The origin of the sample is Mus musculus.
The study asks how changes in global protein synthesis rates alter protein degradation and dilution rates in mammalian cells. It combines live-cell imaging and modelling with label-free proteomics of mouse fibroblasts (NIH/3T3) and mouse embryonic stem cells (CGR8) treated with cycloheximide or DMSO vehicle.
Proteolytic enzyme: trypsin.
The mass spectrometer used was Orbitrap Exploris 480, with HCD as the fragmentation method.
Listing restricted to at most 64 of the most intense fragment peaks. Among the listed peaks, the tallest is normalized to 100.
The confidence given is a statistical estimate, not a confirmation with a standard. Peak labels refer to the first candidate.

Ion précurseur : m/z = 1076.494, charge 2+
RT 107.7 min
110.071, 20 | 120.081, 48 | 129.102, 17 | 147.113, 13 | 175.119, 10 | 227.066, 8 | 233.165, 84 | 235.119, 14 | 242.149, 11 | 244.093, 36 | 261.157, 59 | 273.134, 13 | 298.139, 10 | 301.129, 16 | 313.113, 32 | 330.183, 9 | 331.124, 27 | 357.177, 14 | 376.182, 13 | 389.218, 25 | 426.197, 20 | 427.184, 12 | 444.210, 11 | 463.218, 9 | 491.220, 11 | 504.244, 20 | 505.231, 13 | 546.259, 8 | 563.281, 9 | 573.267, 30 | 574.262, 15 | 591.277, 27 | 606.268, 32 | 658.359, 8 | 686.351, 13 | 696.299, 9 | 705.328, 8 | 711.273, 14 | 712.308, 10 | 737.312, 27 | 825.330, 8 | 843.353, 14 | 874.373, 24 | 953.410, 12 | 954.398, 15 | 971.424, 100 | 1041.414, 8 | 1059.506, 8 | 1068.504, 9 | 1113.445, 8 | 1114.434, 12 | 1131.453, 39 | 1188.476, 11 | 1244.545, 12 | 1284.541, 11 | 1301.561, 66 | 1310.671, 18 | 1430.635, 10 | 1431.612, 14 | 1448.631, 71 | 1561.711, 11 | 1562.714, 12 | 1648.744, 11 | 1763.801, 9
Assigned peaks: 147.113 (y1 +K); 376.182 (y3 +DN); 606.268 (y5 +TE); 737.312 (y6 +M); 874.373 (y7 +H); 971.424 (y8 +P); 1131.453 (y9 +C[Carbamidomethyl]); 1244.545 (y10 +L); 1301.561 (y11 +G); 1448.631 (y12 +F); 1561.711 (y13 +I); 1648.744 (y14 +S); 261.157 (b2 +FI); 389.218 (b3 +Q); 504.244 (b4 +D); 591.277 (b5 +S); 129.102 (y1-H2O); 953.410 (y8-H2O); 954.398 (y8-NH3); 1113.445 (y9-H2O); 1114.434 (y9-NH3); 1284.541 (y11-NH3); 1431.612 (y12-NH3); 573.267 (b5-H2O); 686.351 (b6-H2O); 233.165 (a2); 563.281 (a5); 235.119 (PH internal); 242.149 (IQ internal); 244.093 (QD internal); 313.113 (QDS-H2O internal); 331.124 (QDS internal); 357.177 (IQD internal); 444.210 (IQDS internal); 463.218 (DSIF internal); 711.273 (PHMTED internal); 110.071 (imm(H)); 120.081 (imm(F)); 1562.714 (y13 isotope)
Best candidate: FIQDSIFGLC[Carbamidomethyl]PHMTEDNK
Confidence in the match: almost certain
PTMs: carbamidomethylation on C10 | Chemical formula: C94H142N24O30S2 | Calculated mass: 2150.9765 Da | Share of listed intensity explained: 79% | Cleavages seen: 14 of 17 | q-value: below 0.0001 | From protein: Protein disulfide-isomerase A3 (Pdia3, P27773) | Measured neutral mass: 2150.973 Da | Order taken from the database: F1-I2, T14-E15, D16-N17